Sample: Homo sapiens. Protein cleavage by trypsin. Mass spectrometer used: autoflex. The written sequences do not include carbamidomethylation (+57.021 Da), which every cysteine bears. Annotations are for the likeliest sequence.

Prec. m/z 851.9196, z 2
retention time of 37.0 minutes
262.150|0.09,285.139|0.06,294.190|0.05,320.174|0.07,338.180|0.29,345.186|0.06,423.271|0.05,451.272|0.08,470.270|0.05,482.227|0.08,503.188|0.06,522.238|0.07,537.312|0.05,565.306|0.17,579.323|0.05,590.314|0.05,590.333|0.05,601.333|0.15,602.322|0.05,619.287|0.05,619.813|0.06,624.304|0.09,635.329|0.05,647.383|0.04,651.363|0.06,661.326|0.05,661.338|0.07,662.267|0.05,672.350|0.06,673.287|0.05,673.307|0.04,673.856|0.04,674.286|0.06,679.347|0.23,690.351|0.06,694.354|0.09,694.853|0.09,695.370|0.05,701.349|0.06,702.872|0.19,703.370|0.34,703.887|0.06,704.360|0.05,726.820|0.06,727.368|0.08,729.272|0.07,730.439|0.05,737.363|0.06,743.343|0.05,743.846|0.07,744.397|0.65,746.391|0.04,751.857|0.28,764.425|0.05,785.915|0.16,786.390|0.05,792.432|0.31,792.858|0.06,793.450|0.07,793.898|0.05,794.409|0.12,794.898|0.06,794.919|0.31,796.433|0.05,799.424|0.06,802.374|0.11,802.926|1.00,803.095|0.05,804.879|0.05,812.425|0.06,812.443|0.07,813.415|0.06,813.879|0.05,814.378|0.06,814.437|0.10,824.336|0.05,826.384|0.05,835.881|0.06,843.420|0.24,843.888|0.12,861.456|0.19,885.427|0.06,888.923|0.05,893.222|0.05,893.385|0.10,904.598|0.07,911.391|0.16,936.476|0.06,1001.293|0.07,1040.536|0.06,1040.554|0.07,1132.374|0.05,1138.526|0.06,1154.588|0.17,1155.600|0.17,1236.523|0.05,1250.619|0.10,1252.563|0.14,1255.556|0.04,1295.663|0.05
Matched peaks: 262.150 = y2, 744.397 = y7, 911.391 = y8, 1138.526 = y10, 1252.563 = y11, 751.857 = y13++, 338.180 = b3, 451.272 = b4, 565.306 = b5, 679.347 = b6, 792.432 = b7, 727.368 = y7-NH3, 813.415 = y8-H3PO4, 893.385 = y8-H2O, 1040.554 = y10-H3PO4, 1154.588 = y11-H3PO4, 702.872 = y13-H3PO4++, 743.343 = y13-NH3++, 320.174 = b3-H2O, 661.338 = b6-H2O, 861.456 = b8-H3PO4, 672.350 = b13-H3PO4++, 423.271 = a4, 537.312 = a5, 802.926 = precursor-H3PO4++, 743.846 = y13-NH3++ isotope, 1155.600 = y11-H3PO4 isotope
Likeliest peptide: SLHINNIS[Phospho]PGNTISR
Est. probability: 99%
Could also be: -
Modified residues: phosphorylation on S8 | Calculated mass: 1701.8199 Da | Precursor mass error: +2.8 ppm | Backbone bonds with an ion: 8 of 14 | Source protein: Ras and EF-hand domain-containing protein (RASEF, Q8IZ41) | Stretches of unproven order: S1-L2, P9-I13, S14-R15